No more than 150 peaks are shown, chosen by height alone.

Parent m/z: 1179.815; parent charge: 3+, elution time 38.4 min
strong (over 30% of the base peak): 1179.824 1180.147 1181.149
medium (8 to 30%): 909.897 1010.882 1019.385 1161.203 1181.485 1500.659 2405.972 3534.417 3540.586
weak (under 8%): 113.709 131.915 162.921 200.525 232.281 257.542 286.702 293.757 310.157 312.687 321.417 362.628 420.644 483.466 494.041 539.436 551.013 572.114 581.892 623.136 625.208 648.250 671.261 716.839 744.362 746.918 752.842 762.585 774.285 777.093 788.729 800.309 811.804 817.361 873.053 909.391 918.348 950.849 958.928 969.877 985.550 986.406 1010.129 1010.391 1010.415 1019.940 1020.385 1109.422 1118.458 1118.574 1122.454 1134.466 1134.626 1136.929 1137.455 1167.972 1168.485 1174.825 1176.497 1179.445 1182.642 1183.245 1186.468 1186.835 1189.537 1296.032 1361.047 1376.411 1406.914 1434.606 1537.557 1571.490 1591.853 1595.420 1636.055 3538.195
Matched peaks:
m/z 671.261: y6
m/z 800.309: y7
m/z 1500.659: y14
m/z 909.391: y17(2+)
m/z 958.928: y18(2+)
m/z 1361.047: y24(2+)
m/z 817.361: b7
m/z 918.348: b15(2+)
m/z 1019.385: b17(2+)
m/z 1167.972: b20(2+)
m/z 2405.972: b21
m/z 1296.032: b23(2+)
m/z 1186.468: y11-17
m/z 1010.391: b17-18(2+)
m/z 1109.422: b19-18(2+)
m/z 909.897: y17(2+) 13C
Rank 1: TEDSIRDY[Phospho]EDGMEVDTTPTVAGQFEDADVDH (confidence 80%); or T[Phospho]EDSIRDYEDGMEVDTTPTVAGQFEDADVDH (confidence 5%)
Protein match: Methylosome subunit pICln (CLNS1A, P54105)
Residues: 207-237

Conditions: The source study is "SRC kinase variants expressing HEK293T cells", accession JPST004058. The sample was prepared from Homo sapiens. Conditions of this sample: strain: HEK293T; material: cell lysate; extract: TiO2 phosphopeptide enrichment. Proteins were subjected to digestion with trypsin.